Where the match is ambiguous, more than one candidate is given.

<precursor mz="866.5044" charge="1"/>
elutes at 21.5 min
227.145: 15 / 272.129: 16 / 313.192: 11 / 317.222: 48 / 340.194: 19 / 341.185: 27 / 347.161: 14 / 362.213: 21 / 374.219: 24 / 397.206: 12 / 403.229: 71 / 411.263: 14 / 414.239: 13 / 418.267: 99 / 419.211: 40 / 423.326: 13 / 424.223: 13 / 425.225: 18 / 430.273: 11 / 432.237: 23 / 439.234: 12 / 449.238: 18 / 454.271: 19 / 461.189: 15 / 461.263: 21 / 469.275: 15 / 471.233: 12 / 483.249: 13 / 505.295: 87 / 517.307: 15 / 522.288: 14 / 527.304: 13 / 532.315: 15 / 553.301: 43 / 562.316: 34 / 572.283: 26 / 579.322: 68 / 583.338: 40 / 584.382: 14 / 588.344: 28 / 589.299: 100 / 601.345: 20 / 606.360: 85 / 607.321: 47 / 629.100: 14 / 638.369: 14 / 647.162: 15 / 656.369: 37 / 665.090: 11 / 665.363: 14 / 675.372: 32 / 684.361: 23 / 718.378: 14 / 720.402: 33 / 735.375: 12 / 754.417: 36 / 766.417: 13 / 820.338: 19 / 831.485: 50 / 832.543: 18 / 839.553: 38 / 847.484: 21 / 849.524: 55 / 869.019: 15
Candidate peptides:
- LFTSTGLK (confidence 99%)
PTMs: none
Molecular formula: C40H67N9O12
Calculated monoisotopic mass: 865.4909 Da
Error: +7.2 ppm
Share of listed intensity explained: 37%
Bond coverage: 6 of 7
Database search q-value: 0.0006
Annotation: y3 (317.222), y4 (418.267), y5 (505.295), y6 (606.360), b3 (362.213), b4 (449.238), b6 (607.321), b7 (720.402), y6-H2O (588.344), y7-H2O (735.375), b6-H2O (589.299), a6 (579.322), internal TSTG (347.161)

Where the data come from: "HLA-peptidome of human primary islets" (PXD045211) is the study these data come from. Sample species: Homo sapiens. Islets lysed by bead beating in IGEPAL buffer; HLA-I complexes immunoprecipitated with W6/32 beads, peptides acid-eluted, 5 kDa filtered, C18 cleaned; nanoElute Aurora C18 60 min gradient on timsTOF SCP, DDA-PASEF. Sample details: material: pancreatic islets; clinical group: non-diabetic donor; treatment: none (untreated); extract: HLA class I-bound peptides (W6/32 immunoprecipitation). The experiment did not involve protease digestion of the sample. The data come from timsTOF SCP.